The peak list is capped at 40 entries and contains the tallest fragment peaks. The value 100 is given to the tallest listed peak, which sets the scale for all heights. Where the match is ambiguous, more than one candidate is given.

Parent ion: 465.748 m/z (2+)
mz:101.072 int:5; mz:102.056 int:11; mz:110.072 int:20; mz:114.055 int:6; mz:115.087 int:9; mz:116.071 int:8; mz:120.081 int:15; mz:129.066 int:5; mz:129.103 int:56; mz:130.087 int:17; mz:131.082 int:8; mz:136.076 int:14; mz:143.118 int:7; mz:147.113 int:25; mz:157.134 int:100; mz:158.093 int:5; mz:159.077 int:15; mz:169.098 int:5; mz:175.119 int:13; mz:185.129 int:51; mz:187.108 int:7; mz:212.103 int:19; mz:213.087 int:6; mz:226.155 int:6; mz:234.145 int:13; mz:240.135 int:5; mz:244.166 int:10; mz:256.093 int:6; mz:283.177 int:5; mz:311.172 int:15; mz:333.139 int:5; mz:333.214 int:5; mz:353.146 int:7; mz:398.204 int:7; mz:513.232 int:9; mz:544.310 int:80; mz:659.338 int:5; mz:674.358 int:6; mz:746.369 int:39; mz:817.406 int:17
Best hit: LASDPNVSK (very strong)
Modifications: none; Elemental formula: C39H67N11O15; Calculated mass: 929.4818 Da; Matched intensity: 75%; Backbone bonds with an ion: 7 of 8; Protein: FERM domain-containing protein 4A (Frmd4a, Q8BIE6); Protein positions: 467-475; Protein's organism: Mus musculus; Observed mass: 929.481 Da; Residues the ladder does not order: P5-N6
Interpreted peaks:
mz:101.072 int:5 <unknown>; mz:102.056 int:11 <unknown>; mz:110.072 int:20 <unknown>; mz:114.055 int:6 <unknown>; mz:115.087 int:9 <unknown>; mz:116.071 int:8 <unknown>; mz:120.081 int:15 <unknown>; mz:129.066 int:5 <unknown>; mz:129.103 int:56 <y1-H2O>; mz:130.087 int:17 <y1-NH3>; mz:131.082 int:8 <int AS-CO>; mz:136.076 int:14 <unknown>; mz:143.118 int:7 <unknown>; mz:147.113 int:25 <y1>; mz:157.134 int:100 <a2>; mz:158.093 int:5 <unknown>; mz:159.077 int:15 <int AS>; mz:169.098 int:5 <int VS-H2O>; mz:175.119 int:13 <unknown>; mz:185.129 int:51 <b2>; mz:187.108 int:7 <int VS>; mz:212.103 int:19 <int PN>; mz:213.087 int:6 <int DP>; mz:226.155 int:6 <unknown>; mz:234.145 int:13 <y2>; mz:240.135 int:5 <unknown>; mz:244.166 int:10 <a3>; mz:256.093 int:6 <unknown>; mz:283.177 int:5 <unknown>; mz:311.172 int:15 <int PNV>; mz:333.139 int:5 <unknown>; mz:333.214 int:5 <y3>; mz:353.146 int:7 <unknown>; mz:398.204 int:7 <int PNVS>; mz:513.232 int:9 <unknown>; mz:544.310 int:80 <y5>; mz:659.338 int:5 <y6>; mz:674.358 int:6 <unknown>; mz:746.369 int:39 <y7>; mz:817.406 int:17 <y8>

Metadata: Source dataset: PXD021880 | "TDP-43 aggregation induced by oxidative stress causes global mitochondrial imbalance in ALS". Sample species: Mus musculus. Digested with trypsin. The mass spectrometer used for acquisition was Q Exactive HF. Fragments with a clear isotope pattern were recalculated as singly charged ions.